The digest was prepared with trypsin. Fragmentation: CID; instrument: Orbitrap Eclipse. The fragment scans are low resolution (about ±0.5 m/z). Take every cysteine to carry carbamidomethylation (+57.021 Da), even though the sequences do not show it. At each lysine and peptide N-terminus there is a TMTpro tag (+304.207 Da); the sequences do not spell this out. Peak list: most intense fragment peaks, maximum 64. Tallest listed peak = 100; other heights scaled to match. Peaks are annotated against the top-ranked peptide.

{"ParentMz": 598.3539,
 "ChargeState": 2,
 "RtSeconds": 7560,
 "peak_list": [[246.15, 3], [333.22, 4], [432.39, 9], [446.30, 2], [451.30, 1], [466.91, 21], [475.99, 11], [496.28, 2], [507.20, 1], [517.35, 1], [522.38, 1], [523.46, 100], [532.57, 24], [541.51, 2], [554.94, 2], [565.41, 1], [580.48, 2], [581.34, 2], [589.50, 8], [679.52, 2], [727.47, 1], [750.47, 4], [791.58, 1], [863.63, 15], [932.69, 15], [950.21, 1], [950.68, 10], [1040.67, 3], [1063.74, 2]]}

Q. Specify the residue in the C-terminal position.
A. Asparagine, symbol N.

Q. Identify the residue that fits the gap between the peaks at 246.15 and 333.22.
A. The gap is 87.07, which matches serine (S), residue mass 87.03.

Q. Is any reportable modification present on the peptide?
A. Negative.

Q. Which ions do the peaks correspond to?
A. 246.15 = y2 | 333.22 = y3 | 565.41 = b2 | 750.47 = b4 | 863.63 = b5 | 950.68 = b6 | 1063.74 = b7 | 932.69 = b6-H2O | 589.50 = precursor-H2O++

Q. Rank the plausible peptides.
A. FLNALSLN (99%)

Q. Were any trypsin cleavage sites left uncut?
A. None present.

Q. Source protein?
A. 3-hydroxyisobutyryl-CoA hydrolase, mitochondrial (Hibch, Q8QZS1), residues 55 to 62.

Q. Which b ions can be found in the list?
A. b2, b4, b5, b6 and b7.

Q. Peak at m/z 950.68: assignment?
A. The peak at m/z 950.68 is assigned to b6, which represents the first 6 residues (FLNALS), charge 1+.